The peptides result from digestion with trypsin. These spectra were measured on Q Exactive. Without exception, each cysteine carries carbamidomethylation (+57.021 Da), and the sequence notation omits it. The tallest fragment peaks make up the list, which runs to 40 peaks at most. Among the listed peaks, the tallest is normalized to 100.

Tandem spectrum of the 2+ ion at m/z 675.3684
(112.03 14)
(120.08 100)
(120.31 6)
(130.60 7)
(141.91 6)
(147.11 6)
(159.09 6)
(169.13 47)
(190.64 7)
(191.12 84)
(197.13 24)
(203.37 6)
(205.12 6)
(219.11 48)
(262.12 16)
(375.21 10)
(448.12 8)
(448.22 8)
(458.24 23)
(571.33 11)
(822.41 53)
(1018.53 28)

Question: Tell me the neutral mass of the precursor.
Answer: 1348.722 Da, the result of (m/z minus 1.00728) times 2.

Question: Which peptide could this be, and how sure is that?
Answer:
1. AFLPVFNLWDK - 0.99

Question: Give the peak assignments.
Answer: 120.08 [Imm-F] | 191.12 [a(2)] | 822.41 [y(6)] | 219.11 [b(2)] | 169.13 [internal PV-28] | 1018.53 [y(8)] | 197.13 [internal PV] | 458.24 [internal PVFN] | 262.12 [internal FN] | 571.33 [internal PVFNL] | 375.21 [internal FNL] | 448.22 [y(3)] | 147.11 [y(1)] | 159.09 [Imm-W]

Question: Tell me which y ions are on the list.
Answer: y1, y3, y6 and y8.

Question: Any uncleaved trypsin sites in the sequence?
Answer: None present.

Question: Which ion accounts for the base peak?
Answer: The ion Imm-F gives the peak at m/z 120.08; it corresponds to the immonium ion of phenylalanine.

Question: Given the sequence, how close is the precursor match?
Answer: The mass error is +3.2 ppm, as the calculated m/z is 675.3663.